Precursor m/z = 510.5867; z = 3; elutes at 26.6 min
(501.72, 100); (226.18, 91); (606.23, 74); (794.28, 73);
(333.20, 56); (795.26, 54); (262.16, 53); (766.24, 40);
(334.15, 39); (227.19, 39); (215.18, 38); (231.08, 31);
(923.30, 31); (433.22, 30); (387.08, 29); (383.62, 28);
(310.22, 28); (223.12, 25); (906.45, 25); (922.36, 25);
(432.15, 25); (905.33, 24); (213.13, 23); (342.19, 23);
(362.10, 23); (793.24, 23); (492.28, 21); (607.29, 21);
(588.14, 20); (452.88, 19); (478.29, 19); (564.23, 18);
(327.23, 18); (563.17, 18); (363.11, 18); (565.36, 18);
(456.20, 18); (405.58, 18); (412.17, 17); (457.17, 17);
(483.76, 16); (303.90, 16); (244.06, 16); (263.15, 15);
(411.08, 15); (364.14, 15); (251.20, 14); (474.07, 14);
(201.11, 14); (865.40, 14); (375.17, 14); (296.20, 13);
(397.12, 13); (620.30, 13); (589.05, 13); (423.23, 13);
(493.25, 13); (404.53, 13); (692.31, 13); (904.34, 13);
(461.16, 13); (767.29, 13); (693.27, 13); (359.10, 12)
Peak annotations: {"606.23": "y5", "333.20": "b6++", "766.24": "y6", "215.18": "a2", "433.22": "y7++", "383.62": "y6++", "492.28": "y4-NH3", "607.29": "y5 isotope", "564.23": "b5", "412.17": "y3", "483.76": "y8++", "303.90": "y5++", "865.40": "y7", "296.20": "b3-H2O", "767.29": "y6 isotope"}
ID: ELASYTVC(cam)PPHQK 99%
Modifications: carbamidomethylation on C8
Formula: C67H104N18O21S
Precursor error: +2.5 ppm
Matched intensity: 25%
Bonds covered: 5 of 12
Taxon: Bacillus subtilis
Neutral mass: 1528.738 Da
Residues whose order the peaks leave open: E1-Y5, H11-K13

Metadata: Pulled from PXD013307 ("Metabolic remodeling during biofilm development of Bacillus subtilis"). Species sampled: Bacillus subtilis subsp. subtilis NCIB 3610 = ATCC 6051 = DSM 10. Recorded for this sample: strain: NCIB 3610; material: pellicle biofilm cells; time: 32 h. The protease used was trypsin. Acquired with HCD fragmentation. Fragment tolerance: 0.5 m/z.